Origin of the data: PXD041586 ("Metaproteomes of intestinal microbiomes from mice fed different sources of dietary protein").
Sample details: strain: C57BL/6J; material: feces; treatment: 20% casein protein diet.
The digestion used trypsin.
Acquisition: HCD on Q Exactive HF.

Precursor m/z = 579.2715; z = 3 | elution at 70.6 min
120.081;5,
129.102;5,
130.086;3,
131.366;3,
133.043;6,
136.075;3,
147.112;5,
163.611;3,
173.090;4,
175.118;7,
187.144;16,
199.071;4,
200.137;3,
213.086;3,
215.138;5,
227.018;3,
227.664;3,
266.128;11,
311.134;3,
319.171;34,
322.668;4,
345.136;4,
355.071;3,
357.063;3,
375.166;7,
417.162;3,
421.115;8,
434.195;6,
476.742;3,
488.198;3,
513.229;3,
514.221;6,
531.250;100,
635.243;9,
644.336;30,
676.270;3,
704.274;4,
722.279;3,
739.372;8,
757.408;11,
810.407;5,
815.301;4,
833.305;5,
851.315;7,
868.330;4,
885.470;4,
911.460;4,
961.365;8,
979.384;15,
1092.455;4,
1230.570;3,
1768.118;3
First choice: TLC(cam)MESEQILPDGSR
How sure: high
Molecular formula: C70H118N20O27S2
Theoretical neutral mass: 1734.7917 Da
Mass error: +0.6 ppm
Matched intensity: 79%
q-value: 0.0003
Order not fixed by the main ion series: T1-L2, G13-S14
Peak assignments: 133.04 [Imm-C(cam)] | 175.12 [y1] | 187.14 [a2] | 213.09 [int(PD)] | 215.14 [b2] | 266.13 [y5^2] | 319.17 [y3] | 322.67 [y6^2] | 345.14 [int(SEQ)] | 375.17 [b3] | 417.16 [y4-NH3] | 421.12 [int(C(cam)ME)] | 434.20 [y4] | 488.20 [b4-H2O] | 513.23 [y5-H2O] | 514.22 [y5-NH3] | 531.25 [y5] | 635.24 [b5] | 644.34 [y6] | 704.27 [b6-H2O] | 722.28 [b6] | 757.41 [y7] | 833.31 [b7-H2O] | 851.32 [b7] | 885.47 [y8] | 961.37 [b8-H2O] | 979.38 [b8] | 1092.46 [b9] | 1230.57 [y11]